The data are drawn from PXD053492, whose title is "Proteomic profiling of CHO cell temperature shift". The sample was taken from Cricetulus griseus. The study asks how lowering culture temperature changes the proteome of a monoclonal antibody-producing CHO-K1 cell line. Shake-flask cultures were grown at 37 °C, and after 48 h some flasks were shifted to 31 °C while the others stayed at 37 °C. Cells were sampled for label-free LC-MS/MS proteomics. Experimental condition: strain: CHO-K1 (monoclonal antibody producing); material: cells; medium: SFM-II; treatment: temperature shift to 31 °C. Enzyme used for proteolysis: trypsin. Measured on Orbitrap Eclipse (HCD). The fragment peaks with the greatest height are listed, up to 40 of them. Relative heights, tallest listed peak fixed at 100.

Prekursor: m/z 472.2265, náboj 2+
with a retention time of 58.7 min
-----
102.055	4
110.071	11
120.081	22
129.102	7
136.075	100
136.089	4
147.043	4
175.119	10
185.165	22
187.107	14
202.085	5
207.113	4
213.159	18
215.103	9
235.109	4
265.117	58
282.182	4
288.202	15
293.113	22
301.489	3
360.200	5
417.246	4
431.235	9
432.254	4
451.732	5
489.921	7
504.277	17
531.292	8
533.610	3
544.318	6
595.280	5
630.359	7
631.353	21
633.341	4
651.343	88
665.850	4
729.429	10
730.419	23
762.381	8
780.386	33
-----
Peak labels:
m/z 102.055: E immonium
m/z 120.081: F immonium
m/z 136.075: Y immonium
m/z 175.119: y1
m/z 207.113: int FS-28
m/z 235.109: int FS
m/z 265.117: a2
m/z 288.202: y2
m/z 293.113: b2
m/z 417.246: y3
m/z 504.277: y4
m/z 633.341: y5-18
m/z 651.343: y5
m/z 762.381: y6-18
m/z 780.386: y6
Candidate: YEFSEIR [0.99]
Formula: C43H62N10O14
Calculated mass: 942.4447 Da
Explained intensity: 64%
Backbone bonds with an ion: 6 of 6
Precursor neutral mass: 942.438 Da
Looks chimeric with: VLVSLAAGGR [z=2] - b2 213.159, y4 360.200, y5 431.235, y6 544.318, y7 631.353, y8 730.419